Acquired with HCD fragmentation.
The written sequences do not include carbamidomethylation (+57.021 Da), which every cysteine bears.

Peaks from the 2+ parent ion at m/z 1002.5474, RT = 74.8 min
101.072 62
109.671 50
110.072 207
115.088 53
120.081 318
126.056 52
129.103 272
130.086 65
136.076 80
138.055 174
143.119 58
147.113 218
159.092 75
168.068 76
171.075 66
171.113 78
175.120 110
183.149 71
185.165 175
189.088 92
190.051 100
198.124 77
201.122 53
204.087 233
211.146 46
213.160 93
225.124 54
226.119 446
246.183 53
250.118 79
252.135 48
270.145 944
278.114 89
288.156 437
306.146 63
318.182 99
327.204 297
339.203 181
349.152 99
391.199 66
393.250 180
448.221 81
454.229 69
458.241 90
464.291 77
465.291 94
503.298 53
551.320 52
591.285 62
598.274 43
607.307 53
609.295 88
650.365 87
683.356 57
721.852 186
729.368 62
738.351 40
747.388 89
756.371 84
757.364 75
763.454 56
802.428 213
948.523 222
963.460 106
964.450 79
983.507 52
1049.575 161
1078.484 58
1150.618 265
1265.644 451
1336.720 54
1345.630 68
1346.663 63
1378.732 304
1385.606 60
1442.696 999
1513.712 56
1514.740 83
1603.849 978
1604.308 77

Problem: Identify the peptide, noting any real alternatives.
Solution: STVLPQIDTTGQLFVQTR [90%]

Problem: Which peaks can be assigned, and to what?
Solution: 101.07 = Imm-Q, 120.08 = Imm-F, 171.08 = b2-H2O, 175.12 = y1, 183.15 = internal-LP-CO, 185.17 = internal-VL-CO, 189.09 = b2, 198.12 = internal-PQ-CO, 201.12 = internal-TV, 211.15 = internal-LP, 213.16 = internal-VL, 226.12 = internal-PQ, 270.15 = b3-H2O, 288.16 = b3, 339.20 = internal-LPQ, 454.23 = internal-PQID, 503.30 = y4, 650.37 = y5, 763.45 = y6, 802.43 = y14 2+, 948.52 = y8, 1049.58 = y9, 1150.62 = y10, 1265.64 = y11, 1336.72 = b13-H2O, 1378.73 = y12, 1603.85 = y14

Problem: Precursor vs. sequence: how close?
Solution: Calculation gives m/z 1002.5417, hence an error of +5.7 ppm.

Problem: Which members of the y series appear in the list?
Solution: y1, y4, y5, y6, y8, y9, y10, y11, y12 and y14.

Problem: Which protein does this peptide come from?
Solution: Acyl-CoA dehydrogenase family member 11 (ACAD11, Q709F0), residues 360 to 377.

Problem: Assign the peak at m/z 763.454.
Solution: The ion y6 gives the peak at m/z 763.454; it corresponds to the last 6 residues (LFVQTR), charge 1+.